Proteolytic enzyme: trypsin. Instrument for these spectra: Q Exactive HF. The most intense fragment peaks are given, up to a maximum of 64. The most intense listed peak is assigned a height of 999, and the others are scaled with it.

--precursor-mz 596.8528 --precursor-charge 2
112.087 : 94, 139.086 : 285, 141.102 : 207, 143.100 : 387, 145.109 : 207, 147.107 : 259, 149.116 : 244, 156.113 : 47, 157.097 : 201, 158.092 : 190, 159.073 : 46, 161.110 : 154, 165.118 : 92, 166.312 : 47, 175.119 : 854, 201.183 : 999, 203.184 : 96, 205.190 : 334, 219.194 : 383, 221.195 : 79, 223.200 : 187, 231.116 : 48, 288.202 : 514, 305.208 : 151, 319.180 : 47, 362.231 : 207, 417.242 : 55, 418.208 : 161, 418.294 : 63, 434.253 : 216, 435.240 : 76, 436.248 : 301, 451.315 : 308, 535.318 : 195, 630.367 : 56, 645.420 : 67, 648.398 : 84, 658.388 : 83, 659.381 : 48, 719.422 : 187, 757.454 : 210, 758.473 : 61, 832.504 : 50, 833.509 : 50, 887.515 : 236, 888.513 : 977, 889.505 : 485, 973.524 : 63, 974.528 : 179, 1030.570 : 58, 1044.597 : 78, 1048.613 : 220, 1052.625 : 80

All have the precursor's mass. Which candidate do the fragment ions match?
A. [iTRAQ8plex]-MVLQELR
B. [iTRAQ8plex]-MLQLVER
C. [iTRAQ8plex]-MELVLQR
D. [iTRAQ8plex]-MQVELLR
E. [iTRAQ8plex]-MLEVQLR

A, which is [iTRAQ8plex]-MVLQELR. The matched b and y ions number 8 for A, 3 for B, 3 for C, 4 for D and 4 for E.

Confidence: confident, 99%
Assignments:
  112.087 immonium R-NH3
  158.092 y1-NH3
  175.119 y1
  288.202 y2
  305.208 whole tag
  417.242 y3
  436.248 b1
  535.318 b2
  648.398 b3
  658.388 y5
  757.454 y6